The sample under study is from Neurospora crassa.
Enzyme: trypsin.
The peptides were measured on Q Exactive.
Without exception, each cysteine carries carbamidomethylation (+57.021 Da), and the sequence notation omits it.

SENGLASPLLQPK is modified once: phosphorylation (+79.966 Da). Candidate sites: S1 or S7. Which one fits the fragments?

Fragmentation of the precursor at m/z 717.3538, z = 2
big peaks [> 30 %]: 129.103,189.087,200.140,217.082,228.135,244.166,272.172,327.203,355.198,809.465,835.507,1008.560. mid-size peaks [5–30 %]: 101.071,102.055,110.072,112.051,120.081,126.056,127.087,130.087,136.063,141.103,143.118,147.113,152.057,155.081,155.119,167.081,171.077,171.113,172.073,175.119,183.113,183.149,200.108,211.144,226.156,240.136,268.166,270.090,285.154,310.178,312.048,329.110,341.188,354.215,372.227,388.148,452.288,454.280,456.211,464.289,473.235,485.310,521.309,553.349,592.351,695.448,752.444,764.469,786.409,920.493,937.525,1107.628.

Evidence: b2+ at 217.082 and b4+ at 388.148. Fits S7. Does not fit S1. Site: S7. Peptide: SENGLAS(+79.97)PLLQPK.

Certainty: very high
Ions assigned: 101.071 [imm Q] | 102.055 [imm E] | 129.103 [y1-H2O+] | 130.087 [y1-NH3+] | 147.113 [y1+] | 189.087 [a2+] | 217.082 [b2+] | 226.156 [y2-H2O+] | 244.166 [y2+] | 354.215 [y3-H2O+] | 355.198 [y3-NH3+] | 372.227 [y3+] | 388.148 [b4+] | 452.288 [internal-PLLQ] | 485.310 [y4+] | 695.448 [y6+] | 764.469 [y7-H3PO4+] | 835.507 [y8-H3PO4+]